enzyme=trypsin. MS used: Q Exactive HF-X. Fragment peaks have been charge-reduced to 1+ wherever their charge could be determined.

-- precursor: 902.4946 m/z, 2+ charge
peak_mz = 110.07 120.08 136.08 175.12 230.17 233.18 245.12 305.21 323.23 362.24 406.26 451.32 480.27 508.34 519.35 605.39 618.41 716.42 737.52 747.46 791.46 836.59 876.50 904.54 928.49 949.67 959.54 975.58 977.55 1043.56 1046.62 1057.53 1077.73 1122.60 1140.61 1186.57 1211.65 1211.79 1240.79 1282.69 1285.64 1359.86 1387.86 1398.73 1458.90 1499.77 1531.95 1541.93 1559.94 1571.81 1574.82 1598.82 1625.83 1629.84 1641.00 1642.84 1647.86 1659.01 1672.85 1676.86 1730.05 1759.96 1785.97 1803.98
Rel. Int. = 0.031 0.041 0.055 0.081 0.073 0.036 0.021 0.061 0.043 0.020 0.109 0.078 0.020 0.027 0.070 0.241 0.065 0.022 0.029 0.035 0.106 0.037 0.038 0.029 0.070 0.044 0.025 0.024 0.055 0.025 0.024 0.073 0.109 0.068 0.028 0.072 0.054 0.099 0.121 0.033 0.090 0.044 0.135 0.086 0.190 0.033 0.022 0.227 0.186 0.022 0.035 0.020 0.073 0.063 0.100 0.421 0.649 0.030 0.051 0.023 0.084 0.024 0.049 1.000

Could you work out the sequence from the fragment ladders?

For the precursor at m/z 902.4946 in charge state 2+, the neutral mass is 1802.975 Da.

Series: y; read from: C-terminus; start: water plus a proton (19.018):
y1 175.12: +156.10 = R
y 928.49: +753.37 = an unread stretch
y 1057.53: +129.04 = E
y 1186.57: +129.04 = E
y 1285.64: +99.07 = V
y 1398.73: +113.09 = L/I
Difference between MH+ and the last y ion: 405.25 = T with the terminal +304.21

The b ions, taken from the N-terminus, build up from a proton (1.007):
b1 406.26: +405.25 = T with the terminal +304.21
b2 519.35: +113.09 = L/I
b3 618.41: +99.06 = V
b4 747.46: +129.05 = E
b5 876.50: +129.04 = E
b6 977.55: +101.05 = T
b7 1140.61: +163.06 = Y
b8 1211.65: +71.04 = A
b9 1282.69: +71.04 = A

Given the precursor mass, the b ion at 1282.69 and the y ion at 175.12 break bonds that are 347.18 apart: an unread stretch

Partial sequence: [+304.2071]-TLVEETYAA<gap 347.18>R. I and L are not distinguished.

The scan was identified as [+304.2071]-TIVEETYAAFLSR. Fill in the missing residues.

347.18 = FLS (calculated 347.185)
The whole peptide comes to 1802.974 Da, against 1802.975 measured.

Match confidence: near certain, 99%
Fragment annotation:
| m/z | ion |
|---|---|
| 1803.98 | parent |
| 406.26 | b(1) |
| 1285.64 | y(11) |
| 1398.73 | y(12) |
| 175.12 | y(1) |
| 1057.53 | y(9) |
| 1186.57 | y(10) |
| 928.49 | y(8) |
| 519.35 | b(2) |
| 1122.60 | b(7)-H2O |
| 618.41 | b(3) |
| 305.21 | intact tag |
| 977.55 | b(6) |
| 136.08 | imm. Y |
| 1211.65 | b(8) |
| 120.08 | imm. F |
| 876.50 | b(5) |
| 747.46 | b(4) |
| 1282.69 | b(9) |
| 1140.61 | b(7) |
| 959.54 | b(6)-H2O |
| 245.12 | y(2)-NH3 |